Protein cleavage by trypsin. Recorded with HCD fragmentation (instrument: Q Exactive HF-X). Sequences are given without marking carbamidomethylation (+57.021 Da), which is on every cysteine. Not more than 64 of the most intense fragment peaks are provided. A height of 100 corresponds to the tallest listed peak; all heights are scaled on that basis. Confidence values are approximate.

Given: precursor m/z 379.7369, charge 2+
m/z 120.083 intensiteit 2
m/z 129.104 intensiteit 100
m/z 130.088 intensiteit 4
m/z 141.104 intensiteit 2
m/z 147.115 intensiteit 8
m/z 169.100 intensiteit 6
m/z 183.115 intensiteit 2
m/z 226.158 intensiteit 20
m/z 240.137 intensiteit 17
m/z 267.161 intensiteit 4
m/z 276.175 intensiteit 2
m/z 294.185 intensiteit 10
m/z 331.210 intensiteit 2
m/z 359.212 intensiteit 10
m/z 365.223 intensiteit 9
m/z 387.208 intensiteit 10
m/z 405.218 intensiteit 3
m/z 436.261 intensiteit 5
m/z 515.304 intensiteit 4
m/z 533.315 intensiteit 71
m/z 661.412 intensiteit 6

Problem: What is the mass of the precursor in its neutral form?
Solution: 757.459 Da, i.e. (m/z − 1.00728) × 2.

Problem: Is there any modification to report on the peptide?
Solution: No, there is none to report.

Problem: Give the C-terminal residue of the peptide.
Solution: K (lysine).

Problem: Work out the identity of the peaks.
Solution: y1 = 147.115, y2 = 294.185, y3 = 365.223, y4 = 436.261, y5 = 533.315, y5^2 = 267.161, y6 = 661.412, y6^2 = 331.210, b2 = 226.158, y1-18 = 129.104, y1-17 = 130.088, y2-18 = 276.175, int. PA-28 = 141.104, int. PA = 169.100, int. PAA = 240.137, int. PAAF = 387.208, F immonium = 120.083

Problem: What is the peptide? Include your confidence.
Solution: {"PKPAAFK": "99%"}

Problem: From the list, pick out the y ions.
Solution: y1, y2, y3, y4, y5 and y6.